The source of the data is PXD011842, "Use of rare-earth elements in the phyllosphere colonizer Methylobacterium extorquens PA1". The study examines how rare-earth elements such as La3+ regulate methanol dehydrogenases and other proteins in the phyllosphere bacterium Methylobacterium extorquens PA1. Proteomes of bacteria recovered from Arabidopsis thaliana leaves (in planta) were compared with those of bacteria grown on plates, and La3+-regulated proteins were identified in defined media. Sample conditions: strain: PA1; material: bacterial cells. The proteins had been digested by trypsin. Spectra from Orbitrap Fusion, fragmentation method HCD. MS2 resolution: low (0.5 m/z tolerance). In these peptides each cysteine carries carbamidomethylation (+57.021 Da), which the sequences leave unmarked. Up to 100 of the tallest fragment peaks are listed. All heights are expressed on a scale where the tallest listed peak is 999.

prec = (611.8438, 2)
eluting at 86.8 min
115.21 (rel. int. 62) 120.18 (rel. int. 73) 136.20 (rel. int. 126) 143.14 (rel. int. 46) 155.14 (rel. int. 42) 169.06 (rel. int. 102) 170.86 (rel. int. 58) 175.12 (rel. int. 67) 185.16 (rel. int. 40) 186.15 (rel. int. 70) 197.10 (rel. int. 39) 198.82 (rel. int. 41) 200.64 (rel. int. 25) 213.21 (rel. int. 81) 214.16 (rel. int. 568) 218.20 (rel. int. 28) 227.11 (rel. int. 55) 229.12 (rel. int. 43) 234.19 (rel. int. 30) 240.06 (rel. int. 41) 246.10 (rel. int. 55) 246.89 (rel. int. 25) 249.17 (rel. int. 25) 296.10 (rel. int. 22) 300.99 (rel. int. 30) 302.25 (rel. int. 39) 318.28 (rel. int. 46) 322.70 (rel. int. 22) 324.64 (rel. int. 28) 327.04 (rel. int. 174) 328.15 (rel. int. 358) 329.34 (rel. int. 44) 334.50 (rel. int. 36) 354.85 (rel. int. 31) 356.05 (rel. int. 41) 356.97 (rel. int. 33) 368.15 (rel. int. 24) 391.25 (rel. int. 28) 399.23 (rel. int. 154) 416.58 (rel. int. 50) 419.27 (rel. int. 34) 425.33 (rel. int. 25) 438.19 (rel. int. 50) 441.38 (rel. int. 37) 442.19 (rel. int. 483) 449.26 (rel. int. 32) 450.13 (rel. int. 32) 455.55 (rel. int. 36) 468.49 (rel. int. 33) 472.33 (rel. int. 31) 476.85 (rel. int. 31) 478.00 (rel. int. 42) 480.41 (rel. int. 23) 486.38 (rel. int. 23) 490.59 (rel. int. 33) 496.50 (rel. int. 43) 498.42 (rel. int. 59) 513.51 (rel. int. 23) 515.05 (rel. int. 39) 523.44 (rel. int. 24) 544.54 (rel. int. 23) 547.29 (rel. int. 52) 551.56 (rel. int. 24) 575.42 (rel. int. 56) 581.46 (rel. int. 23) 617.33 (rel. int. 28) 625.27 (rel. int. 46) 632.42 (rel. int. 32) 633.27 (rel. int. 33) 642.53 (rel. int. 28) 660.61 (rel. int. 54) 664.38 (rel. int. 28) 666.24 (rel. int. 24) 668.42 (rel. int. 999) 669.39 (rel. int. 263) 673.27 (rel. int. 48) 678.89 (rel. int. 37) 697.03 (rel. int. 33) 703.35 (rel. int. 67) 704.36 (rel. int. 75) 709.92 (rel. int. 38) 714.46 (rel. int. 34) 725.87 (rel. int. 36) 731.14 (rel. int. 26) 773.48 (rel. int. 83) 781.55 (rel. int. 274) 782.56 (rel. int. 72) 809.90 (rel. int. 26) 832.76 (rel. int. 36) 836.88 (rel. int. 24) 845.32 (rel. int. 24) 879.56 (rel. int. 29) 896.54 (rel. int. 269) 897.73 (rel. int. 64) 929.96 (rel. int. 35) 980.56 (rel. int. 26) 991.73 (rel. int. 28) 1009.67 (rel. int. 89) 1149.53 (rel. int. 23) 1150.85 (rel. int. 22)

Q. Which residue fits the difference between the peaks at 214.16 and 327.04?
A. Observed difference: 112.88. Matching residue: leucine or isoleucine (L/I). Residue mass: 113.08.

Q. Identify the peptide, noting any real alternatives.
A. {"[Carbamyl]-AVLDLPEPVAR": 0.85, "something else": 0.15}

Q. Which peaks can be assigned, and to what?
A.
ion	m/z
b1	115.21
y1	175.12
a2	186.15
b2	214.16
y2	246.10
b3	327.04
y3-NH3	328.15
b4 or y4	442.19
y6	668.42
y6 isotope	669.39
y7 or b7	781.55
y8	896.54
y8 isotope	897.73
y9	1009.67

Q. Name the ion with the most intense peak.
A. m/z 668.42 corresponds to y6, i.e. the last 6 residues (PEPVAR), charge 1+.

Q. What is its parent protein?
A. Complex I NDUFA9 subunit family protein (KEC54_07900, A0AAX3WLL1), residues 249 to 259 (other genes whose proteins hold it: 1).